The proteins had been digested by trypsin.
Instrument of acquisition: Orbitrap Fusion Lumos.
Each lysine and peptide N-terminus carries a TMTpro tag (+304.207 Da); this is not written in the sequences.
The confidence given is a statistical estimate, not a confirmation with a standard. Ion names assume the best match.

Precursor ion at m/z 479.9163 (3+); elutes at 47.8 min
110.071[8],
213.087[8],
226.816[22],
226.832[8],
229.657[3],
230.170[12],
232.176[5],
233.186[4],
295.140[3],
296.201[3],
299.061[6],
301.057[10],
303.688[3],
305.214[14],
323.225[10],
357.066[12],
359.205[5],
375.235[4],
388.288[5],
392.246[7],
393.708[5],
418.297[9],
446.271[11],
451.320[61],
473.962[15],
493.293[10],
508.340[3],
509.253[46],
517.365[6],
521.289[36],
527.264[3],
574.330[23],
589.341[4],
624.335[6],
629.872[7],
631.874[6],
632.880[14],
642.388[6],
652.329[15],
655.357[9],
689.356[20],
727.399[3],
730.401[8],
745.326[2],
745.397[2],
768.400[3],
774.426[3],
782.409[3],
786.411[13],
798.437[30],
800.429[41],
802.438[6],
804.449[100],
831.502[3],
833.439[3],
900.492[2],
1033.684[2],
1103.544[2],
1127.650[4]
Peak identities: [(375.235, "y3 +SLR"), (446.271, "y4 +A"), (574.330, "y6 +GA"), (689.356, "y7 +D"), (786.411, "y8 +P"), (393.708, "y8^2"), (392.246, "b1 +S"), (521.289, "b2 +E"), (652.329, "b3 +M"), (768.400, "y8-18"), (493.293, "a2"), (624.335, "a3"), (305.214, "whole tag")]
Ranked matches: {"SEMPDGAASLR": "99%"}
Modified residues: only the fixed ones | Theoretical neutral mass: 1436.7254 Da | Matched intensity: 24% | Precursor neutral mass: 1436.727 Da | Stretches of unproven order: G6-A7, S9-R11